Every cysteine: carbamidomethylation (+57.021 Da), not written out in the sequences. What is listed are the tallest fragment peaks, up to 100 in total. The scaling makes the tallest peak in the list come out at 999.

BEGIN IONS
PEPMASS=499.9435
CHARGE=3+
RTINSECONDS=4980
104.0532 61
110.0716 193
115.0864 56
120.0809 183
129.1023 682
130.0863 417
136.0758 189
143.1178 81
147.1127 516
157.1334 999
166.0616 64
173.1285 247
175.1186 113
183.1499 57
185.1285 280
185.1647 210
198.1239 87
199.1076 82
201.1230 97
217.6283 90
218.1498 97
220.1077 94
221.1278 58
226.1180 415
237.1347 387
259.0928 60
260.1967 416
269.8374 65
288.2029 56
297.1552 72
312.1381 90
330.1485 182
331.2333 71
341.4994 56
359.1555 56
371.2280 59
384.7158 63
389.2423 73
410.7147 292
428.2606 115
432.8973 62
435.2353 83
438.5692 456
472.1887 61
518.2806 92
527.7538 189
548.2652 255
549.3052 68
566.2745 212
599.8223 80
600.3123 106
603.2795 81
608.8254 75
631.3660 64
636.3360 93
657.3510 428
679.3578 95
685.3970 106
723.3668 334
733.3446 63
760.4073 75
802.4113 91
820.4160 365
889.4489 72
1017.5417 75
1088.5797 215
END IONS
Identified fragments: 157.13 a2, 129.10 y1-H2O, 147.11 y1, 438.57 y11 3+, 657.35 y11 2+, 130.09 y1-NH3, 260.20 y2, 185.13 b2, 1088.58 y9, 600.31 y10-NH3 2+, 518.28 y4, 599.82 y10-H2O 2+, 608.83 y10 2+, 760.41 y6, 1017.54 y8, 389.24 y3, 297.16 PQA internal, 889.45 y7, 631.37 y5, 371.23 y3-H2O
Best match: ALPQAKEELEELK
Certainty: firm, 99%
Other candidates: none
Modified residues: none
Formula: C66H112N16O23
Theoretical neutral mass: 1496.8086 Da
Backbone bonds with an ion: 11 of 12

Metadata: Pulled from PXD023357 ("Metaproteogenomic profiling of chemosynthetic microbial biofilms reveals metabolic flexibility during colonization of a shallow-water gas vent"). The protease here was trypsin.